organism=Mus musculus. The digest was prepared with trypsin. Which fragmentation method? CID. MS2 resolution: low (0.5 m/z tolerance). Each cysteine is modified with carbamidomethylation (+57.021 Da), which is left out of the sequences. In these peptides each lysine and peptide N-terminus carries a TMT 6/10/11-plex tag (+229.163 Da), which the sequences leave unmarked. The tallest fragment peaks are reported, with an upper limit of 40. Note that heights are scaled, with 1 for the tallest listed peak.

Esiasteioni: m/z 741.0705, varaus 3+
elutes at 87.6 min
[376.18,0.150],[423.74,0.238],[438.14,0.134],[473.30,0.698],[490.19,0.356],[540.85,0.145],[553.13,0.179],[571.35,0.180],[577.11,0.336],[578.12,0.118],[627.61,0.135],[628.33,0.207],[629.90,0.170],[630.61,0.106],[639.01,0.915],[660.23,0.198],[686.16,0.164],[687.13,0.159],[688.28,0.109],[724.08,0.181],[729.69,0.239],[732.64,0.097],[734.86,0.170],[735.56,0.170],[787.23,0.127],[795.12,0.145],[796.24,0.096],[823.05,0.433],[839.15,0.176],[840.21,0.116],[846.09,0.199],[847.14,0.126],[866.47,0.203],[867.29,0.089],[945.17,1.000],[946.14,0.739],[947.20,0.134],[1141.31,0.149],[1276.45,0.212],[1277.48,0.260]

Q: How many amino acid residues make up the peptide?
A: Its length is 16 residues.

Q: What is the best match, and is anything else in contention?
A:
1) SGTGQWVPVLQDFSNK [0.99]

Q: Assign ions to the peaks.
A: y1 376.18, y2 490.19, y3 577.11, y4 724.08, y5 839.15, y7(2+) 540.85, y9 1276.45, y9(2+) 639.01, b5 660.23, b6 846.09, b7 945.17, b7(2+) 473.30, b9 1141.31, b9(2+) 571.35, b10(2+) 627.61, b13(2+) 823.05, b14(2+) 866.47, precursor-H2O(3+) 734.86, y3+i 578.12, y5+i 840.21, b6+i 847.14, b7+i 946.14

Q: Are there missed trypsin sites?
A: No missed sites.

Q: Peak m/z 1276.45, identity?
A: It is y9 at m/z 1276.45: the last 9 residues (PVLQDFSNK), charge 1+.

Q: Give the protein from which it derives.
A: T-cell immunomodulatory protein (Itfg1, Q99KW9), residues 293 to 308.